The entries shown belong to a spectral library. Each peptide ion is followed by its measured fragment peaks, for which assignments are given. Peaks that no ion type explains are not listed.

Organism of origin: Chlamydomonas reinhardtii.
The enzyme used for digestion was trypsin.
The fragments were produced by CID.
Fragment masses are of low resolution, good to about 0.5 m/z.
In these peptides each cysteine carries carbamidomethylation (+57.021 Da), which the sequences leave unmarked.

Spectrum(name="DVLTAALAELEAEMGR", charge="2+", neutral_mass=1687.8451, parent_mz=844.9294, mz=[363.36, 492.40, 563.45, 684.54, 692.52, 737.66, 755.58, 805.50, 884.61, 934.52, 935.49, 997.64, 998.58, 1005.56, 1006.70, 1118.59, 1126.65, 1127.65, 1189.63, 1197.69, 1198.69, 1326.71, 1327.67, 1457.75, 1458.74], int=[38, 71, 85, 49, 95, 27, 55, 58, 99, 78, 32, 69, 31, 100, 67, 41, 71, 41, 30, 66, 36, 59, 42, 41, 30], label=["y3", "y4", "y5", "b7", "y6", "b8-H2O", "b8", "y7", "b9", "y8", "y8 iso1", "b10", "b10 iso1", "y9", "y9 iso1", "y10", "b11", "b11 iso1", "y11", "b12", "b12 iso1", "b13", "b13 iso1", "b14", "b14 iso1"])
Conf.: 99%

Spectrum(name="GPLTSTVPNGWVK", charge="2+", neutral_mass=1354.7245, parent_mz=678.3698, mz=[369.36, 438.33, 539.41, 557.41, 603.43, 628.43, 638.48, 639.45, 656.49, 657.48, 669.21, 700.46, 701.41, 799.47, 800.47, 900.51, 901.47, 987.55, 988.55, 1088.59, 1089.54], int=[7, 5, 5, 6, 11, 4, 27, 6, 25, 8, 26, 100, 33, 25, 11, 29, 12, 38, 17, 25, 13], label=["b4", "b5-H2O", "b6-H2O", "b6", "y5", "a7", "b7-H2O", "b7-H2O iso1", "b7", "b7 iso1", "parent-H2O^2", "y6", "y6 iso1", "y7", "y7 iso1", "y8", "y8 iso1", "y9", "y9 iso1", "y10", "y10 iso1"])
Conf.: 99%